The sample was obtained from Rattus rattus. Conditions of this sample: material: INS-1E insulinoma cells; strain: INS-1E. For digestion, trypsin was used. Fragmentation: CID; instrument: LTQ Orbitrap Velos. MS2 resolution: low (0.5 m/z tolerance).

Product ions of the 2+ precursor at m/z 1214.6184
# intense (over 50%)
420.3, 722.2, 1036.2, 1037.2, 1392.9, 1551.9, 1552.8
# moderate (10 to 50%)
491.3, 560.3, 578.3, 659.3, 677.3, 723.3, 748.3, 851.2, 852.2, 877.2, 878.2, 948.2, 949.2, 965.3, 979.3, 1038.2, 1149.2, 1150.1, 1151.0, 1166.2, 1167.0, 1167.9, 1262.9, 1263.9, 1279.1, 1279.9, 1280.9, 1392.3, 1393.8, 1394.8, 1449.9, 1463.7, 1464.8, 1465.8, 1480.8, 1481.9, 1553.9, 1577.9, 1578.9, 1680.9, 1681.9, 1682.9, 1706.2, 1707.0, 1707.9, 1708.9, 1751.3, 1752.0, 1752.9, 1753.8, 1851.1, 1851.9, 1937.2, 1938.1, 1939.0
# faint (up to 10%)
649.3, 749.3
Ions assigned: 722.2: y6 | 1262.9: y11 | 1480.8: y12 | 1551.9: y13 | 1680.9: y14 | 1752.0: y15 | 1851.1: y16 | 420.3: b1 | 491.3: b2 | 578.3: b3 | 677.3: b4 | 748.3: b5 | 1279.9: b9 | 1392.9: b10 | 1449.9: b11 | 1577.9: b12 | 1707.0: b13 | 560.3: b3-H2O | 659.3: b4-H2O | 723.3: y6 iso1 | 749.3: b5 iso1 | 1263.9: y11 iso1 | 1280.9: b9 iso1 | 1393.8: b10 iso1 | 1481.9: y12 iso1 | 1552.8: y13 iso1 | 1578.9: b12 iso1 | 1681.9: y14 iso1 | 1707.9: b13 iso1 | 1752.9: y15 iso1 | 1851.9: y16 iso1
Matches: {"[iTRAQ8plex]-DASVAEAW[Dioxidation]LLGQEPYLSSR": 0.90}
PTMs: an iTRAQ 8-plex tag on the N-terminus and dioxidation on W8; Monoisotopic mass: 2427.2225 Da; Mass error: -0.1 ppm; Explained intensity: 55%; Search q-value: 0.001; Protein: Spectrin beta chain (Sptbn1, A6JQC5); Residues the ladder does not order: P14-R19